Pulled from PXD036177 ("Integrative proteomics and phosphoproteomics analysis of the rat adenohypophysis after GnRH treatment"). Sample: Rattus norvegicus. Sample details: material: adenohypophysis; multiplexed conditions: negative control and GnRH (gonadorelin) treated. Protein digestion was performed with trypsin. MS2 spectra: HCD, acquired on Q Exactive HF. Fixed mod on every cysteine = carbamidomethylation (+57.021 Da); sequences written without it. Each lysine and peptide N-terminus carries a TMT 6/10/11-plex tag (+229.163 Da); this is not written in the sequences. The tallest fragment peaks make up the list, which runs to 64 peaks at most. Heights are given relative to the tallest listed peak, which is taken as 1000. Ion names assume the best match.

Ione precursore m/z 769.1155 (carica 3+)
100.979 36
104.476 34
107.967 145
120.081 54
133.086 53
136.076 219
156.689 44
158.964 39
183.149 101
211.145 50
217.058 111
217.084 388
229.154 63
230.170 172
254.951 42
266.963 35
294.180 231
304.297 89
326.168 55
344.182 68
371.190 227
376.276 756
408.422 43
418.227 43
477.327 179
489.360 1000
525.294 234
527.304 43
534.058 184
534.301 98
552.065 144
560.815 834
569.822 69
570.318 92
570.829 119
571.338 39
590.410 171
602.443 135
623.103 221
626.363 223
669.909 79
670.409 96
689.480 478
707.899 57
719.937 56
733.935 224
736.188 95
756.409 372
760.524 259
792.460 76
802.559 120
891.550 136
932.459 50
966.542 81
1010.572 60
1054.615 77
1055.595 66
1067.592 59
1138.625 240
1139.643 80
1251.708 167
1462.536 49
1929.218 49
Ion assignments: 489.360 [y2] | 376.276 [y1] | 689.480 [y4] | 756.409 [b5] | 760.524 [y5] | 1138.625 [b9] | 136.076 [Y immonium] | 230.170 [whole tag] | 1251.708 [b10] | 891.550 [y6] | 602.443 [y3] | 183.149 [int(PL-CO)] | 670.409 [y10(2+)] | 966.542 [b7] | 1054.615 [y7] | 1067.592 [b8] | 211.145 [int(PL)] | 527.304 [b3]
Peptide candidates:
1. PAEQTPLTALYMASLIK: very strong
PTMs: only the fixed ones
Molecular formula: C100[13C]8H179N21[15N]2O29S
Mass error: +3.4 ppm
Cleavages seen: 12 of 16
Protein match: Aldehyde dehydrogenase, cytosolic 1 (Aldh1a7, P13601)
Observed mass: 2304.325 Da
Order taken from the database: P1-E3, Q4-T5, P6-L7